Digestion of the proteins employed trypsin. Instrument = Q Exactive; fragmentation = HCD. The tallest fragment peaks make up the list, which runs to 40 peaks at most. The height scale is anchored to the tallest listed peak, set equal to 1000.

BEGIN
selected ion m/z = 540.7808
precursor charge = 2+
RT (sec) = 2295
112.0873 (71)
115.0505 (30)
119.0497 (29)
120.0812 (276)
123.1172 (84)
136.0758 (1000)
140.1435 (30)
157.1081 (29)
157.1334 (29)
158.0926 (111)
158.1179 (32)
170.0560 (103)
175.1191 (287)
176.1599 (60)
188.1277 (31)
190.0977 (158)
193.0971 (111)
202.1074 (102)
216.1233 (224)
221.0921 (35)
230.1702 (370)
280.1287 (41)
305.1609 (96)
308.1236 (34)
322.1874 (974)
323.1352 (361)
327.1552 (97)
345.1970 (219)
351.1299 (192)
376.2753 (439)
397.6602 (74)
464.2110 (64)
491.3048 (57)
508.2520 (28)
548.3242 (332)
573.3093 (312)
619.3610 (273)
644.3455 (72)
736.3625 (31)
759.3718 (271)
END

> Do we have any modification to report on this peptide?
Yep: a TMT 6/10/11-plex tag on the N-terminus.

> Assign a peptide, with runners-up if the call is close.
(tmt)-DLDADFR
Match probability: 95%

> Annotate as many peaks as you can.
imm(R-NH3) = 112.0873, imm(F) = 120.0812, y1-H2O+ = 157.1081, y1-NH3+ = 158.0926, y1+ = 175.1191, intact tag = 230.1702, y2-NH3+ = 305.1609, y2+ = 322.1874, b1+ = 345.1970, y4+ = 508.2520, b3+ = 573.3093, b4+ = 644.3455, y6+ = 736.3625, b5+ = 759.3718

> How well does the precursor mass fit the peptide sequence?
The error is +1.9 ppm, given a calculated m/z of 540.7798.

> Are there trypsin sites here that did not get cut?
Missed sites: 0.

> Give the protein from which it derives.
Sacsin (Sacs, Q9JLC8), residues 2671 to 2677.

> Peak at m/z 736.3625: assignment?
The ion observed at m/z 736.3625 is y6+. It represents the last 6 residues (LDADFR), charge 1+.